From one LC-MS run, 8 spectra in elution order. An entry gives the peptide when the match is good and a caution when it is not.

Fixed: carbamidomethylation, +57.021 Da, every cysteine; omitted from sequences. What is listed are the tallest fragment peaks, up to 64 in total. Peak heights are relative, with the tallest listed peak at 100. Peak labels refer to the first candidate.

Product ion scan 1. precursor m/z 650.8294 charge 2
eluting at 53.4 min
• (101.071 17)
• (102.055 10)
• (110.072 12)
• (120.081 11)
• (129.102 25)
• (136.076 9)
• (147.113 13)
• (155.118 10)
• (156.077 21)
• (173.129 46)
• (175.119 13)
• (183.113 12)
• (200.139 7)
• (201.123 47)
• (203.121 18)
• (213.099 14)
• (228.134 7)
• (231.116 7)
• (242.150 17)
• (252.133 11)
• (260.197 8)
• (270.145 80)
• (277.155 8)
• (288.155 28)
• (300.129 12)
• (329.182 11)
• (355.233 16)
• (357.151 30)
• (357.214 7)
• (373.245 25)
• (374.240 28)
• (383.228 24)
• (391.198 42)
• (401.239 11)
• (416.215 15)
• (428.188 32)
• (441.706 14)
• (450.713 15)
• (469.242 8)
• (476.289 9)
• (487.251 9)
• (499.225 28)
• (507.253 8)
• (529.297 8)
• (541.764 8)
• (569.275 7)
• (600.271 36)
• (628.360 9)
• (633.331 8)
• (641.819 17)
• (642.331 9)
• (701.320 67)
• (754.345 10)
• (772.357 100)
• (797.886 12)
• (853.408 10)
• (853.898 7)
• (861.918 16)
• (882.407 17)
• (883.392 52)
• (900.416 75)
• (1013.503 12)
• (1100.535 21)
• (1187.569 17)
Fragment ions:
* 156.08 = y1
* 213.10 = y2
* 300.13 = y3
* 357.15 = y4
* 428.19 = y5
* 499.23 = y6
* 600.27 = y7
* 701.32 = y8
* 772.36 = y9
* 900.42 = y10
* 450.71 = y10++
* 1013.50 = y11
* 507.25 = y11++
* 1100.54 = y12
* 1187.57 = y13
* 201.12 = b2
* 288.16 = b3
* 401.24 = b4
* 529.30 = b5
* 754.35 = y9-H2O
* 882.41 = y10-H2O
* 883.39 = y10-NH3
* 441.71 = y10-H2O++
* 541.76 = y12-H2O++
* 183.11 = b2-H2O
* 270.15 = b3-H2O
* 383.23 = b4-H2O
* 173.13 = a2
* 373.25 = a4
* 641.82 = prec-H2O++
* 242.15 = int IQ
* 329.18 = int SIQ
* 416.22 = int SSIQ
* 101.07 = immonium Q
* 110.07 = immonium H
Match: ISSIQATTAAGSGH (confidence 0.99)
Monoisotopic mass: 1299.6419 Da | Intensity explained: 73% | Source protein: Transketolase (TKT, P29401) | Precursor neutral mass: 1299.644 Da

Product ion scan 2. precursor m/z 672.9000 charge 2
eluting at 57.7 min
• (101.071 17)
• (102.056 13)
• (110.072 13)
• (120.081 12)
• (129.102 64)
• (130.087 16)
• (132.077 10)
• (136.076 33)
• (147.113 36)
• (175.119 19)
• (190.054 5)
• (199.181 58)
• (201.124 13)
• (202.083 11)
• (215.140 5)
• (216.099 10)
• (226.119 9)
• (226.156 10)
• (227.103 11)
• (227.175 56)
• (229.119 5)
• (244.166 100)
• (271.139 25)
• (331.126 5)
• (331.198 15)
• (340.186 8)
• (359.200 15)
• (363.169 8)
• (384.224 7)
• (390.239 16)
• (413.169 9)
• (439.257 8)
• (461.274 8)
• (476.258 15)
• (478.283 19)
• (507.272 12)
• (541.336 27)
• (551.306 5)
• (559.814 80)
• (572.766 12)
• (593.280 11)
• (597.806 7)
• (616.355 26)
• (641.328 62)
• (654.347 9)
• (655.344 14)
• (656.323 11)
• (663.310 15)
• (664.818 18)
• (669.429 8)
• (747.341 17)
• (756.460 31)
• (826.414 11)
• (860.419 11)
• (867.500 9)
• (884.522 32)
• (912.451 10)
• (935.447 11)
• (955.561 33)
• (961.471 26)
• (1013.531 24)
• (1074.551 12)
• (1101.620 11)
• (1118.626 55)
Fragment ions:
* 147.11 = y1
* 244.17 = y2
* 331.20 = y3
* 541.34 = y5
* 669.43 = y6
* 756.46 = y7
* 884.52 = y8
* 955.56 = y9
* 478.28 = y9++
* 1118.63 = y10
* 559.81 = y10++
* 616.36 = y11++
* 227.18 = b2
* 390.24 = b3
* 461.27 = b4
* 1101.62 = b10
* 129.10 = y1-H2O
* 130.09 = y1-NH3
* 226.16 = y2-H2O
* 867.50 = y8-NH3
* 551.31 = y10-NH3++
* 199.18 = a2
* 201.12 = int IS
* 216.10 = int QS
* 363.17 = int YAQ
* 101.07 = immonium Q
* 136.08 = immonium Y
Match: ILYAQSKPISPK (confidence 0.99)
Monoisotopic mass: 1343.7813 Da | Intensity explained: 61% | Source protein: Protein FAM83D (FAM83D, Q9H4H8) | Precursor neutral mass: 1343.785 Da

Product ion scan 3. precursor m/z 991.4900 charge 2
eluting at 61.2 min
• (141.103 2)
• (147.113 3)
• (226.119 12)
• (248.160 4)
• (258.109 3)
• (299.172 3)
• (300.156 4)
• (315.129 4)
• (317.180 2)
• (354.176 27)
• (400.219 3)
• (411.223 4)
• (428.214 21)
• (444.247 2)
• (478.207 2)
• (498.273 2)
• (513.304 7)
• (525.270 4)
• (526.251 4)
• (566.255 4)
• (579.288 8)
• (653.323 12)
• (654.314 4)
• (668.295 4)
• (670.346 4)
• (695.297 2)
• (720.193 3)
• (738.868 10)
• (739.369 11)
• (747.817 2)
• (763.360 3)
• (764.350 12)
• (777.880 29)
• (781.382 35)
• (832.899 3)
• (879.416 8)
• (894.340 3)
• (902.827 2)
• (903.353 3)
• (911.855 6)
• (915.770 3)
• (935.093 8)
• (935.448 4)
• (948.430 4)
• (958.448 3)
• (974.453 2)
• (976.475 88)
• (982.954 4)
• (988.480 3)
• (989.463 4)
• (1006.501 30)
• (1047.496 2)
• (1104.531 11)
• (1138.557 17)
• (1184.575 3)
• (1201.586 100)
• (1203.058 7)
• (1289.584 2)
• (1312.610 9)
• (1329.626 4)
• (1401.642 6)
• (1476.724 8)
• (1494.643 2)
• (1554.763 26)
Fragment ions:
* 147.11 = y1
* 248.16 = y2
* 411.22 = y3
* 526.25 = y4
* 654.31 = y5
* 879.42 = y7
* 976.48 = y8
* 1047.50 = y9
* 1104.53 = y10
* 1201.59 = y11
* 1329.63 = y12
* 1554.76 = y14
* 777.88 = y14++
* 300.16 = b3
* 428.21 = b4
* 525.27 = b5
* 653.32 = b6
* 781.38 = b7
* 935.45 = b9
* 1006.50 = b10
* 958.45 = y8-H2O
* 1184.58 = y11-NH3
* 1312.61 = y12-NH3
* 832.90 = y15-H2O++
* 763.36 = b7-H2O
* 764.35 = b7-NH3
* 988.48 = b10-H2O
* 989.46 = b10-NH3
* 400.22 = a4
* 982.95 = prec-NH3++
* 226.12 = int QP
* 258.11 = int Q[Deamidated]Q
* 315.13 = int GQ[Deamidated]Q
* 354.18 = int QPQ
* 566.26 = int PPQQD
* 579.29 = int PQQPGA
Match: IGQ[Deamidated]QPQQPGAPPQQDYTK (confidence 0.75) or IGQQ[Deamidated]PQQPGAPPQQDYTK (confidence 0.25)
Source protein: Far upstream element-binding protein 2 (KHSRP, Q92945) | Precursor neutral mass: 1980.965 Da

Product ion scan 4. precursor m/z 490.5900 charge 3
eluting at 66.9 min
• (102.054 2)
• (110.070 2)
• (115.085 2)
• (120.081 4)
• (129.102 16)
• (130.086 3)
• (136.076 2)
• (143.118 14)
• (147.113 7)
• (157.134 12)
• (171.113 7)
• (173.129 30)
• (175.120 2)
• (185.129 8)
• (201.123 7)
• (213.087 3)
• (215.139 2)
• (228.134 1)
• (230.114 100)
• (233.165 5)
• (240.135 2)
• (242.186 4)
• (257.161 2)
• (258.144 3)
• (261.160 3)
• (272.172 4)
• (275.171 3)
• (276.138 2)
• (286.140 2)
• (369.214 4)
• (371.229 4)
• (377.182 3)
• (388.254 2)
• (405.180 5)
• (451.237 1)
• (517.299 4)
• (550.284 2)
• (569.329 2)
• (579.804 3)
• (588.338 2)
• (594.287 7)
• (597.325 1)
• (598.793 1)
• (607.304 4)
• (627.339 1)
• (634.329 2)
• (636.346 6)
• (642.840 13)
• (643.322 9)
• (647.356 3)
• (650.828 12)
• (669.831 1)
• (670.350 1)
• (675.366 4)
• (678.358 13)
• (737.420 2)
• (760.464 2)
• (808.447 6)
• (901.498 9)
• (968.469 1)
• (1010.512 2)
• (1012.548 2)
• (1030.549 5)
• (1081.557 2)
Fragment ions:
* 147.11 = y1
* 275.17 = y2
* 388.25 = y3
* 647.36 = y5
* 550.28 = y9++
* 607.30 = y10++
* 185.13 = b2
* 129.10 = y1-H2O
* 130.09 = y1-NH3
* 257.16 = y2-H2O
* 258.14 = y2-NH3
* 371.23 = y3-NH3
* 1081.56 = y9-H2O
* 598.79 = y10-NH3++
* 669.83 = y12-NH3++
* 157.13 = a2
* 110.07 = immonium H
Match: LAANSDHLMQIQK selected as M+1 (confidence 0.75) or LAAN[Deamidated]SDHLMQIQK (confidence 0.15)
Source protein: Integrator complex subunit 13 (INTS13, Q9NVM9) | Precursor neutral mass: 1468.748 Da (M+1 peak)

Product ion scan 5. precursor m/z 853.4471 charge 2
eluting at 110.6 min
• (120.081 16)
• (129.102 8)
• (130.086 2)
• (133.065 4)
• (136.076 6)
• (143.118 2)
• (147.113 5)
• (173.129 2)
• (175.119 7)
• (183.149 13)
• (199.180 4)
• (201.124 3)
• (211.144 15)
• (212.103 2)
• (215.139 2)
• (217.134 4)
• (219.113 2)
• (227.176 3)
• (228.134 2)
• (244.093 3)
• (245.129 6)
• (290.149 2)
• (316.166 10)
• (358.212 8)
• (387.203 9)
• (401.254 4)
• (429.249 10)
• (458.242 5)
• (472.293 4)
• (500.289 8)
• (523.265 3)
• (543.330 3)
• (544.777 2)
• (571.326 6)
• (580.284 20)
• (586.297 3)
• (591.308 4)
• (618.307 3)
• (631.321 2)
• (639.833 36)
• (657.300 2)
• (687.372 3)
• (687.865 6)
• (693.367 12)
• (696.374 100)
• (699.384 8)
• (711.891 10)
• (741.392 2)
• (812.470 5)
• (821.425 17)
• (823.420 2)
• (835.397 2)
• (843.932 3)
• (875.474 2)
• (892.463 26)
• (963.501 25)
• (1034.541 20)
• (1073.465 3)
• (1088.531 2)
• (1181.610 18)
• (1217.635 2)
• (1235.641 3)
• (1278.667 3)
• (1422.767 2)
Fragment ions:
* 175.12 = y1
* 523.27 = y4
* 580.28 = y5
* 693.37 = y6
* 821.43 = y7
* 892.46 = y8
* 963.50 = y9
* 1034.54 = y10
* 1181.61 = y11
* 591.31 = y11++
* 1278.67 = y12
* 639.83 = y12++
* 696.37 = y13++
* 631.32 = y12-NH3++
* 687.37 = y13-H2O++
* 687.87 = y13-NH3++
* 183.15 = int LP-CO
* 211.14 = int LP
* 217.13 = int PF-CO
* 219.11 = int FA
* 245.13 = int PF
* 290.15 = int FAA
* 316.17 = int PFA
* 358.21 = int LPF
* 387.20 = int PFAA
* 429.25 = int LPFA
* 458.24 = int PFAAA
* 586.30 = int PFAAAQ
* 120.08 = immonium F
Match: Q[Deamidated]GKLPFAAAQIGNSFR (confidence 0.75) or QGKLPFAAAQIGNSFR selected as M+1 (confidence 0.15)
Source protein: Glycine--tRNA ligase (GARS1, P41250) | Precursor neutral mass: 1704.880 Da

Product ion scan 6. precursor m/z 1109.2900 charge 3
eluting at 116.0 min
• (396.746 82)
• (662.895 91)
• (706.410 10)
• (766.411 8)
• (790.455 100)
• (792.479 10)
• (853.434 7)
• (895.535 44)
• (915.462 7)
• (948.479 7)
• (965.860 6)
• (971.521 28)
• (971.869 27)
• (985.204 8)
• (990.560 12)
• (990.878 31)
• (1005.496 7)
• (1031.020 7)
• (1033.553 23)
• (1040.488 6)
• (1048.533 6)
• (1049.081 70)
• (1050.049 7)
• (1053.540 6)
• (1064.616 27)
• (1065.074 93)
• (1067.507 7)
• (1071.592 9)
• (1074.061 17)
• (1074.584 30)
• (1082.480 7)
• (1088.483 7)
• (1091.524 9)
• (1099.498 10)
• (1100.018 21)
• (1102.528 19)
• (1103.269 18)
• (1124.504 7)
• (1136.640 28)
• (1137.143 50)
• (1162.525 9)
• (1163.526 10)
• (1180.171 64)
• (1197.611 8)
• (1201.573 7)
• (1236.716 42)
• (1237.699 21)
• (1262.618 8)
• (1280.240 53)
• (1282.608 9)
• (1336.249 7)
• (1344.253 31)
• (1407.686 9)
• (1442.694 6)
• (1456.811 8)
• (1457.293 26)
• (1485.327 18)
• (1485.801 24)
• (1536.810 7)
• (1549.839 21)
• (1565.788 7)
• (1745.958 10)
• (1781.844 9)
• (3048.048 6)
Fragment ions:
* 792.48 = y7
* 396.75 = y7++
* 662.90 = y12++
* 706.41 = y13++
* 790.46 = y15++
* 895.54 = y17++
* 1064.62 = y20++
* 1136.64 = y22++
* 1180.17 = y23++
* 1236.72 = y24++
* 1280.24 = y25++
* 1344.25 = y26++
* 1456.81 = y28++
* 1485.33 = y29++
* 1549.84 = y30++
* 766.41 = b7
* 853.43 = b8
* 1053.54 = b10
* 1197.61 = b12
* 1745.96 = b17
* 1103.27 = prec-NH3+++
* 1137.14 = y22++ M+1
Match: ILEGPQQSLSGSPLQPIPASPPPQIPPGLRPR selected as M+1 (confidence 0.90)
Monoisotopic mass: 3323.8354 Da | Intensity explained: 53% | Source protein: DNA-directed RNA polymerase I subunit RPA34 (POLR1G, O15446) | Precursor neutral mass: 3324.848 Da (M+1 peak)

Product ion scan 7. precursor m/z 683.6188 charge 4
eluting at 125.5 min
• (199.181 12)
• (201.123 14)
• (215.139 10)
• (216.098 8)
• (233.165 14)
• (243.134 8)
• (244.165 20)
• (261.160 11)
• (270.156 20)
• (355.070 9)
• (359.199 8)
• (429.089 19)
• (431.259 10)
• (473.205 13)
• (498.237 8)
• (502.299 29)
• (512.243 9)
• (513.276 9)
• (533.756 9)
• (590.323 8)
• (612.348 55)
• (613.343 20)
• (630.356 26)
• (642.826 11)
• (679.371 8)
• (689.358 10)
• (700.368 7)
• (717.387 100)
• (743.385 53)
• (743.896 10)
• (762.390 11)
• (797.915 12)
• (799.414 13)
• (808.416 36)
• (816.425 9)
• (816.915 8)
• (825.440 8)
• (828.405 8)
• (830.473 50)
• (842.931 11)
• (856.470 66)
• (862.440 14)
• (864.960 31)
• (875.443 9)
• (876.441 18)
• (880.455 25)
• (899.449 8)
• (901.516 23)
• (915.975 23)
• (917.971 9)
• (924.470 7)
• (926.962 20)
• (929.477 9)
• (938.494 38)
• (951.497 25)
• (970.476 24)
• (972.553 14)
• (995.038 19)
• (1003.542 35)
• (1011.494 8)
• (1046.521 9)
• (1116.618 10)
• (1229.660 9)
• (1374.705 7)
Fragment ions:
* 431.26 = y4
* 502.30 = y5
* 630.36 = y6
* 717.39 = y7
* 359.20 = y7++
* 830.47 = y8
* 901.52 = y9
* 972.55 = y10
* 1229.66 = y12
* 679.37 = y13++
* 743.90 = y14++
* 808.42 = y15++
* 864.96 = y16++
* 938.49 = y17++
* 995.04 = y18++
* 513.28 = b5
* 612.35 = b6
* 743.39 = b7
* 856.47 = b8
* 1003.54 = b9
* 1116.62 = b10
* 1374.71 = b12
* 816.43 = b14++
* 880.46 = b15++
* 915.98 = b16++
* 951.50 = b17++
* 862.44 = b24+++
* 700.37 = y7-NH3
* 799.41 = y15-H2O++
* 929.48 = y17-H2O++
* 201.12 = int LS
* 215.14 = int LE-CO
* 216.10 = int SQ
* 233.17 = int LF-CO
* 243.13 = int LE
* 261.16 = int LF
Match: KAQANVMLFLEEKEQAALSQANGIK (confidence 0.99)
Monoisotopic mass: 2730.4375 Da | Intensity explained: 71% | Precursor neutral mass: 2730.446 Da

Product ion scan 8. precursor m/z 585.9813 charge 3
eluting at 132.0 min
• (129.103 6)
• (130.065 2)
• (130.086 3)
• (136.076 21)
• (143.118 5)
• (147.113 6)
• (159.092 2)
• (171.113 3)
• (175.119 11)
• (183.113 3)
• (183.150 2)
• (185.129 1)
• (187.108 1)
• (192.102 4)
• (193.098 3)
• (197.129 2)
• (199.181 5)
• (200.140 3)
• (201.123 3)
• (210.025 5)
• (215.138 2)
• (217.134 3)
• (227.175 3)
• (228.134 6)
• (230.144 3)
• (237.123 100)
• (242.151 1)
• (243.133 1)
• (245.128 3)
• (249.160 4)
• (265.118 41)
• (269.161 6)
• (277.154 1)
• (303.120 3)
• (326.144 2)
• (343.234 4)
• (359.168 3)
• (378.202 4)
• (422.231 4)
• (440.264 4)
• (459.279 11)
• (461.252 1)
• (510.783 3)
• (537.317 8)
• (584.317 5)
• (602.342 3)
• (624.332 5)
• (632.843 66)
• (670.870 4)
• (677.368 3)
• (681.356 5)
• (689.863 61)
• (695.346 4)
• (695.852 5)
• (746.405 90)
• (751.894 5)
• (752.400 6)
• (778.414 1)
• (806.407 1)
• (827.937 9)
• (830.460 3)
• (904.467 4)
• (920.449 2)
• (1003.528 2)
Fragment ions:
* 175.12 = y1
* 459.28 = y3
* 230.14 = y3++
* 461.25 = y7++
* 510.78 = y8++
* 584.32 = y9++
* 632.84 = y10++
* 689.86 = y11++
* 746.41 = y12++
* 827.94 = y13++
* 265.12 = b2
* 378.20 = b3
* 1003.53 = y8-NH3
* 624.33 = y10-NH3++
* 681.36 = y11-NH3++
* 237.12 = a2
* 187.11 = int VS
* 200.14 = int IN-CO
* 217.13 = int PF-CO
* 228.13 = int IN
* 245.13 = int PF
* 249.16 = int YI-CO
* 277.15 = int YI
* 136.08 = immonium Y
Match: TYINPFVSFLDQRR (confidence 0.50) or TYINPFVSFIDQRR (confidence 0.50)
Precursor neutral mass: 1754.922 Da

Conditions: The material is from Homo sapiens. Fragmentation method: HCD.